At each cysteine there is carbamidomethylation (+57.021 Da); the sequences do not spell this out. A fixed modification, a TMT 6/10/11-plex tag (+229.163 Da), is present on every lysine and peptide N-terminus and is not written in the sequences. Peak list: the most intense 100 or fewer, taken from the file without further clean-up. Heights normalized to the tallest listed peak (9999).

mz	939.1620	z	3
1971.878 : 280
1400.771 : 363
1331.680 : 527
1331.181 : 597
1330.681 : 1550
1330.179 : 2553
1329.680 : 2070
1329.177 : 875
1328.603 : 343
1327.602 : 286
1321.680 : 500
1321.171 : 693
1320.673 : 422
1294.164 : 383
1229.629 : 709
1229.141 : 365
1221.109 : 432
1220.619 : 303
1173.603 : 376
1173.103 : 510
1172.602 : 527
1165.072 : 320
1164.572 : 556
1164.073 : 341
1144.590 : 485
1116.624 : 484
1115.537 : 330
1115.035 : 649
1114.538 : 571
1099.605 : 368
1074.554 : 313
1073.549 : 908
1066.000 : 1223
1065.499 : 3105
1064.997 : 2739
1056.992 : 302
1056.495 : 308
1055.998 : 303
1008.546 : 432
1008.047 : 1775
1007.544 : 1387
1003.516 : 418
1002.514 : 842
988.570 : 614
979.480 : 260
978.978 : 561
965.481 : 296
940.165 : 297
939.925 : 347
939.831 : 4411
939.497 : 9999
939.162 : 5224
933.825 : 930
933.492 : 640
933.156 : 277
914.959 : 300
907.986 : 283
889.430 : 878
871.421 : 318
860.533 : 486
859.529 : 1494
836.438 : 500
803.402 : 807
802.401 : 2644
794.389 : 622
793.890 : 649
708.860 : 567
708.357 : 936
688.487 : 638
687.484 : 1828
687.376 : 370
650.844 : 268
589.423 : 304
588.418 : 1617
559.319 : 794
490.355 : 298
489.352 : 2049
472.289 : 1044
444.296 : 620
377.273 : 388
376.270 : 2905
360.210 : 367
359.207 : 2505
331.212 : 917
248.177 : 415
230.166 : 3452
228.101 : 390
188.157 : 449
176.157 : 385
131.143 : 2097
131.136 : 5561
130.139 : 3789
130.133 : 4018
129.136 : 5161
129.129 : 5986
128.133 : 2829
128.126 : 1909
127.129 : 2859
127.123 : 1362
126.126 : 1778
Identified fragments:
126.126	tag reporter
127.123	tag reporter
127.129	tag reporter
128.126	tag reporter
128.133	tag reporter
129.129	tag reporter
129.136	tag reporter
130.133	tag reporter
130.139	tag reporter
131.136	tag reporter
131.143	tag reporter
230.166	whole tag
331.212	a(1)
359.207	b(1)
360.210	b(1)+i
376.270	y(1)
377.273	y(1)+i
444.296	a(2)
472.289	b(2)
489.352	y(2)
490.355	y(2)+i
559.319	b(3)
588.418	y(3)
589.423	y(3)+i
650.844	b(10)²⁺
687.376	b(4)
687.484	y(4)
688.487	y(4)+i
708.357	b(11)²⁺
708.860	b(11)²⁺+i
793.890	b(13)²⁺
794.389	b(13)²⁺+i
802.401	b(5)
803.402	b(5)+i
859.529	y(6)
860.533	y(6)+i
871.421	b(6)-H2O
889.430	b(6)
933.156	precursor-H2O³⁺
933.492	precursor-NH3³⁺
933.825	precursor-NH3³⁺+i
939.162	precursor³⁺
939.497	precursor³⁺+i
939.831	precursor³⁺+2i
940.165	precursor³⁺+3i
978.978	b(16)²⁺
979.480	b(16)²⁺+i
988.570	y(7)
1002.514	b(7)
1003.516	b(7)+i
1007.544	y(17)²⁺
1008.047	y(17)²⁺+i
1008.546	y(17)²⁺+2i
1055.998	b(18)-H2O²⁺
1056.495	b(18)-H2O²⁺+i
1056.992	b(18)-H2O²⁺+2i
1064.997	b(18)²⁺
1065.499	b(18)²⁺+i
1066.000	b(18)²⁺+2i
1073.549	b(8)
1074.554	b(8)+i
1099.605	y(8)-NH3
1114.538	b(19)²⁺
1115.035	b(19)²⁺+i
1115.537	b(19)²⁺+2i
1116.624	y(8)
1144.590	b(9)
1164.073	b(20)²⁺
1164.572	b(20)²⁺+i
1165.072	b(20)²⁺+2i
1172.602	y(20)²⁺
1173.103	y(20)²⁺+i
1173.603	y(20)²⁺+2i
1220.619	b(21)²⁺
1229.141	y(21)²⁺
1400.771	y(11)
Likeliest peptide: EISQDSLAARDGNIQEGDVVLK
ID confidence: almost certain, 99%
Could also be: nothing close
Mods: only the fixed ones | Chemical formula: C114[13C]8H205N31[15N]2O42 | Monoisotopic mass: 2814.5129 Da | Intensity explained: 88% | Backbone bonds with an ion: 19 of 21 | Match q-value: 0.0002 | Organism: Mus musculus | Measured neutral mass: 2814.464 Da | Stretches of unproven order: G12-N13, G17-D18

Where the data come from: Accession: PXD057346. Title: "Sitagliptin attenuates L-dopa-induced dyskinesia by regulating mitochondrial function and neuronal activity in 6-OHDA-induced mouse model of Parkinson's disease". The biological source of the sample is Mus musculus. Experimental condition: run type: fraction series; material: striatum; mixed conditions: vehicle + L-dopa and sitagliptin + L-dopa; fraction: fraction 07. The digesting enzyme was trypsin. Peptides were fragmented with HCD and the spectra were recorded on Orbitrap Exploris 240.